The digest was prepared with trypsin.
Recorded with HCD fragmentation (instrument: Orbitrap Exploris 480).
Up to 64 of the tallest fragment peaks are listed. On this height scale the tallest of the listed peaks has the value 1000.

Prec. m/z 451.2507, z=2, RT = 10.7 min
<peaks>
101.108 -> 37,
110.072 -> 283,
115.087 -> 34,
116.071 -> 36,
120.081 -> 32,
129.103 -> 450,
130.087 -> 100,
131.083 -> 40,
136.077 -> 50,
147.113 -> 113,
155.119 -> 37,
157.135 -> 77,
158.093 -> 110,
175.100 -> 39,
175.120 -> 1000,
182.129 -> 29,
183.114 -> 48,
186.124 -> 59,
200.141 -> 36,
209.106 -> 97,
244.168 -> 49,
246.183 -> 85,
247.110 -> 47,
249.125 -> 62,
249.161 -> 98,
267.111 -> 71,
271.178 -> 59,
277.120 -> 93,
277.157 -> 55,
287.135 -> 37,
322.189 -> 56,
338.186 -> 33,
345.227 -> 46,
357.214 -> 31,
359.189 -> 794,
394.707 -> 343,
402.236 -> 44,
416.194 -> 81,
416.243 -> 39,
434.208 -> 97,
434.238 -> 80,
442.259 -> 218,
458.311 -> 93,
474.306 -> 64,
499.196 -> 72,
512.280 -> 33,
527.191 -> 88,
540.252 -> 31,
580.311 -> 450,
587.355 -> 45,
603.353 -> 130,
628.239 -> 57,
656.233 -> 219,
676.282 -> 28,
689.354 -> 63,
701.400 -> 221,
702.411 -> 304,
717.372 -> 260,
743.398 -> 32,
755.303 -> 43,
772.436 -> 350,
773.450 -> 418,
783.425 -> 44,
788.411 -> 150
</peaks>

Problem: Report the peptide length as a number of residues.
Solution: It contains 7 residues.

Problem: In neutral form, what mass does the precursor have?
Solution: Applying (m/z − 1.00728) × 2 yields 900.487 Da.

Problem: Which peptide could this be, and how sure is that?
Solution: IAHELYR, very likely, 95%

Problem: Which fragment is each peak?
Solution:
110.072  immonium H
136.077  immonium Y
157.135  a2
158.093  y1-17
175.120  y1
209.106  int. AH
249.161  int. LY-28
267.111  int. HE
277.157  int. LY
322.189  b3
338.186  y2
359.189  y5^2
394.707  y6^2
434.238  y3-17
580.311  y4
717.372  y5
788.411  y6
Another precursor seems to contribute: KANELGIR [z=2] - b2 200.141, y3 345.227, y4 458.311, y5 587.355, y6 701.400, y7 772.436